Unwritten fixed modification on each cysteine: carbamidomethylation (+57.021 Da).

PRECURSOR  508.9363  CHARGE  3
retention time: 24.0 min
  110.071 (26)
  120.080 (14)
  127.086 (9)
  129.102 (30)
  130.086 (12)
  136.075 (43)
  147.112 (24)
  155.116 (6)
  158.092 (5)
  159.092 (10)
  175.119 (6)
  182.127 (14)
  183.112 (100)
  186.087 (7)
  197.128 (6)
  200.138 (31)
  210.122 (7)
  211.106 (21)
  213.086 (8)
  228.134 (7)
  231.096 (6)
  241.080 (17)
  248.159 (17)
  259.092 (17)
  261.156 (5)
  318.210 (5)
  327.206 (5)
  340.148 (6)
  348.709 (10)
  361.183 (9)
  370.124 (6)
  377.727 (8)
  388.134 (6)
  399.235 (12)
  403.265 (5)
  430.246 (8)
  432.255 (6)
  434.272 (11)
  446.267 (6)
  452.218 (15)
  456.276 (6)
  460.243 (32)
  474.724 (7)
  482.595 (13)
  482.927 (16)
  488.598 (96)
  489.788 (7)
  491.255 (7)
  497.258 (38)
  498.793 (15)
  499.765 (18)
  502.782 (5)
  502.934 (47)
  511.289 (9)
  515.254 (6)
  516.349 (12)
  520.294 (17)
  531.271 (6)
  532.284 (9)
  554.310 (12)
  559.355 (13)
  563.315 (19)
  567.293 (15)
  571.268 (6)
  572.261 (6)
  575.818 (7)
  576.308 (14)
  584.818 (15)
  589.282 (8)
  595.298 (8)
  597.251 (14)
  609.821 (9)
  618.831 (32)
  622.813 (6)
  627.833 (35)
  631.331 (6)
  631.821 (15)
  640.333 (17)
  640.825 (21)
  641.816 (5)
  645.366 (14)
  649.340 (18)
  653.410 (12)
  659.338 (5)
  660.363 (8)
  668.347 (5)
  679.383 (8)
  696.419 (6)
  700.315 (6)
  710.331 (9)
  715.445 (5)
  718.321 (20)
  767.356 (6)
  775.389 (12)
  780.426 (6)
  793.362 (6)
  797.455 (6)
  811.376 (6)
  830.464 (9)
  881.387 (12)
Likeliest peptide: QVEEELTHLQK(+43.01)K (90%)
Formula: C65H109N19O23
Error: -4.8 ppm
Matched intensity: 33%
Species: Homo sapiens
Neutral mass: 1523.787 Da
Assignments: 502.934 (parent-H2O^3+) | 200.138 (a2) | 129.102 (y1-H2O) | 110.071 (Imm-H) | 147.112 (y1) | 211.106 (b2-NH3) | 640.825 (y10-NH3^2+) | 649.340 (y10^2+) | 520.294 (y8^2+) | 640.333 (y10-H2O^2+) | 584.818 (y9^2+) | 576.308 (y9-NH3^2+) | 597.251 (b5-H2O) | 559.355 (y4) | 399.235 (y6^2+) | 130.086 (y1-NH3) | 348.709 (y5^2+) | 511.289 (y8-H2O^2+) | 710.331 (b6-H2O) | 595.298 (b10-H2O^2+) | 679.383 (y5-NH3) | 228.134 (b2) | 474.724 (b8-H2O^2+) | 575.818 (y9-H2O^2+) | 210.122 (b2-H2O) | 370.124 (internal EEE-H2O) | 531.271 (b9-H2O^2+) | 797.455 (y6) | 696.419 (y5) | 340.148 (b3-NH3) | 446.267 (y3) | 388.134 (internal EEE) | 811.376 (b7-H2O) | 780.426 (y6-NH3) | 318.210 (y2)

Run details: The biological material was derived from Homo sapiens. Recorded for this sample: material: colon biopsy tissue; clinical group: severe ulcerative colitis; treatment: none (no infliximab history). Digestion protease: trypsin. Run on Orbitrap Exploris 480, fragmented with HCD.